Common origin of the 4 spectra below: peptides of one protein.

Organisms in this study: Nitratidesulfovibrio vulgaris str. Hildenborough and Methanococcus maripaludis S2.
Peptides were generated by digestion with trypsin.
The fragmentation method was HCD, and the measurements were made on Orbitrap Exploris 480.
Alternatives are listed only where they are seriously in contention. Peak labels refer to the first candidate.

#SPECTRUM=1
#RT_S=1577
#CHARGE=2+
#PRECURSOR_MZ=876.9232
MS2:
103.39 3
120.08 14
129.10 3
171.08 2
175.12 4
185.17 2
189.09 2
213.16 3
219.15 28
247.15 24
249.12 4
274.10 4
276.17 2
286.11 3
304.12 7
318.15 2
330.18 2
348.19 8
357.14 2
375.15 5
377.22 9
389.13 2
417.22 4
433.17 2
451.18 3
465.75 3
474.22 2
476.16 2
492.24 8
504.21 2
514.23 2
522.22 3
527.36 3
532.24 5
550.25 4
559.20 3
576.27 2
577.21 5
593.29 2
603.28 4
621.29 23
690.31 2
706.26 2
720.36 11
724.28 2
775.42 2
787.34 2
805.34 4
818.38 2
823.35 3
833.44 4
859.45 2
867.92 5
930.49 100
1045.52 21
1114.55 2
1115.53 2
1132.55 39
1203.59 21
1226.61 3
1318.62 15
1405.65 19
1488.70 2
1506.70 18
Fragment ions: 175.12 = y1+; 276.17 = y2+; 377.22 = y3+; 492.24 = y4+; 720.36 = y6+; 833.44 = y7+; 930.49 = y8+; 465.75 = y8++; 1045.52 = y9+; 1203.59 = y11+; 1318.62 = y12+; 1405.65 = y13+; 1506.70 = y14+; 247.15 = b2+; 348.19 = b3+; 550.25 = b5+; 621.29 = b6+; 823.35 = b8+; 1132.55 = b11+; 1115.53 = y10-NH3+; 593.29 = y11-H2O++; 1488.70 = y14-H2O+; 818.38 = y15-H2O++; 330.18 = b3-H2O+; 417.22 = b4-H2O+; 532.24 = b5-H2O+; 603.28 = b6-H2O+; 690.31 = b7-H2O+; 805.34 = b8-H2O+; 1114.55 = b11-H2O+; 219.15 = a2+; 867.92 = p-H2O++; 171.08 = internal TS-H2O; 185.17 = internal LV-CO; 189.09 = internal TS; 213.16 = internal LV; 249.12 = internal FT; 274.10 = internal SDA; 286.11 = internal TSD-H2O; 304.12 = internal TSD; 375.15 = internal TSDA; 389.13 = internal DASD; 451.18 = internal FTSD; 120.08 = imm F
Match: VFTSDASDPLVEDTTR, 99%

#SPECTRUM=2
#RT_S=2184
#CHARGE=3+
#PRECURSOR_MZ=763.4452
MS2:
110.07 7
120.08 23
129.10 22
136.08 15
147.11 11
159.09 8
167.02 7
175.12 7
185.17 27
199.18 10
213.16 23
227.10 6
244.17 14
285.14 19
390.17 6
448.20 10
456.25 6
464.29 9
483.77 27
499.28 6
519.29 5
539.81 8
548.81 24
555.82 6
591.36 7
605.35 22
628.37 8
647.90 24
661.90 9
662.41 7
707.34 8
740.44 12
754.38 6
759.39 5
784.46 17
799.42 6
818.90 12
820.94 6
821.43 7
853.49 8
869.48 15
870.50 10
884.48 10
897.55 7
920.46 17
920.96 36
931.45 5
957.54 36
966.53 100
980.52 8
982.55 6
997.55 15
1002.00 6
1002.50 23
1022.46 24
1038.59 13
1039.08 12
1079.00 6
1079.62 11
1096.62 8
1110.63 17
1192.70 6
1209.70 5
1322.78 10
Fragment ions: 147.11 = y1+; 464.29 = y4+; 740.44 = y6+; 869.48 = y7+; 966.53 = y8+; 483.77 = y8++; 1079.62 = y9+; 1192.70 = y10+; 1038.59 = y17++; 213.16 = b2+; 853.49 = b7+; 1096.62 = b9+; 548.81 = b9++; 1209.70 = b10+; 605.35 = b10++; 1322.78 = b11+; 661.90 = b11++; 129.10 = y1-H2O+; 539.81 = b9-H2O++; 185.17 = a2+; 227.10 = internal PE; 390.17 = internal PEY; 707.34 = internal PEYLGF; 120.08 = imm F; 136.08 = imm Y
Match: VLIQRENKDLLPEYLGFLK, 99%

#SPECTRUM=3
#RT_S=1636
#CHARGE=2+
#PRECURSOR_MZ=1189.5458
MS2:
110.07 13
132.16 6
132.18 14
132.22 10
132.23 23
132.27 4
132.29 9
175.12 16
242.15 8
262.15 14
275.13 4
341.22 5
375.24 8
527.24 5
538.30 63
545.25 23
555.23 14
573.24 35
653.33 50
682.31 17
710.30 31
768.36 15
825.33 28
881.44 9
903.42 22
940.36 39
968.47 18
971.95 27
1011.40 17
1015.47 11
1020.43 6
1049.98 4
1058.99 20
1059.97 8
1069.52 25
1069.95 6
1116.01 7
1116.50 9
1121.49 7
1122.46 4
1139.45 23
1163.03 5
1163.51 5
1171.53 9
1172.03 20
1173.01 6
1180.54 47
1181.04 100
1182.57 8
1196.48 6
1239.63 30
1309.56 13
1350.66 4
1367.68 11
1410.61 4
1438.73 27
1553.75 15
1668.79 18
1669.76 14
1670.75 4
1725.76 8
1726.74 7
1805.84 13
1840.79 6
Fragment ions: 175.12 = y1+; 262.15 = y2+; 375.24 = y3+; 538.30 = y4+; 653.33 = y5+; 768.36 = y6+; 881.44 = y7+; 968.47 = y8+; 1069.52 = y9+; 1239.63 = y11+; 1367.68 = y12+; 1438.73 = y13+; 1553.75 = y14+; 1668.79 = y15+; 1805.84 = y16+; 903.42 = y16++; 971.95 = y17++; 1015.47 = y18++; 1058.99 = y19++; 1116.01 = y20++; 573.24 = b5+; 710.30 = b6+; 825.33 = b7+; 940.36 = b8+; 1011.40 = b9+; 1139.45 = b10+; 1196.48 = b11+; 1309.56 = b12+; 1410.61 = b13+; 1725.76 = b16+; 1840.79 = b17+; 1350.66 = y12-NH3+; 555.23 = b5-H2O+; 545.25 = a5+; 682.31 = a6+; 1180.54 = p-H2O++; 1181.04 = p-NH3++; 275.13 = internal HH; 110.07 = imm H
Match: FNSSHHDDAQGLTSLDDYISR, 99%

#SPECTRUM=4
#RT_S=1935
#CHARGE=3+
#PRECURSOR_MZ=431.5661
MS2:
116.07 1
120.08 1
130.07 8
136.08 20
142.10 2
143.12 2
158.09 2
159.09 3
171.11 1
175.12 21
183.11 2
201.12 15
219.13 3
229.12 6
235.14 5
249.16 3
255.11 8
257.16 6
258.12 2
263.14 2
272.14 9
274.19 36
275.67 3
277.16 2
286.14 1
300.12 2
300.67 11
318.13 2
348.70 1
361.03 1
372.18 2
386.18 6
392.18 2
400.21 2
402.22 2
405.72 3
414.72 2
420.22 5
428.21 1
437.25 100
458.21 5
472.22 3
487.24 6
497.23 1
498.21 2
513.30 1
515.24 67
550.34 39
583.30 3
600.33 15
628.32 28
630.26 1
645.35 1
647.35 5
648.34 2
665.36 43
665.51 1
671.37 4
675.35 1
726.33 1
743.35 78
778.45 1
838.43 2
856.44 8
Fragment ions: 175.12 = y1+; 274.19 = y2+; 437.25 = y3+; 219.13 = y3++; 550.34 = y4+; 275.67 = y4++; 665.36 = y5+; 778.45 = y6+; 272.14 = b2+; 458.21 = b3+; 515.24 = b4+; 258.12 = b4++; 628.32 = b5+; 743.35 = b6+; 372.18 = b6++; 856.44 = b7+; 158.09 = y1-NH3+; 257.16 = y2-NH3+; 420.22 = y3-NH3+; 647.35 = y5-H2O+; 648.34 = y5-NH3+; 255.11 = b2-NH3+; 497.23 = b4-H2O+; 498.21 = b4-NH3+; 726.33 = b6-NH3+; 487.24 = a4+; 600.33 = a5+; 143.12 = internal GL-CO; 171.11 = internal GL; 201.12 = internal LD-CO; 229.12 = internal LD; 235.14 = internal YV-CO; 249.16 = internal LY-CO; 263.14 = internal YV; 277.16 = internal LY; 286.14 = internal GLD; 392.18 = internal DLY; 400.21 = internal RWG; 472.22 = internal WGLD; 513.30 = internal RWGL; 136.08 = imm Y; 159.09 = imm W
Match: DRWGLDLYVR, 99%

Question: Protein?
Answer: Chaperone protein HtpG (htpG, Q728G0, Nitratidesulfovibrio vulgaris).

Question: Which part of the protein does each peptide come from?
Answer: DRWGLDLYVR (287-296), VLIQRENKDLLPEYLGFLK (298-316), FNSSHHDDAQGLTSLDDYISR (395-415), VFTSDASDPLVEDTTR (582-597).

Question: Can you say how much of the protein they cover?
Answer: They cover 10% of the protein, 66 of its 637 residues.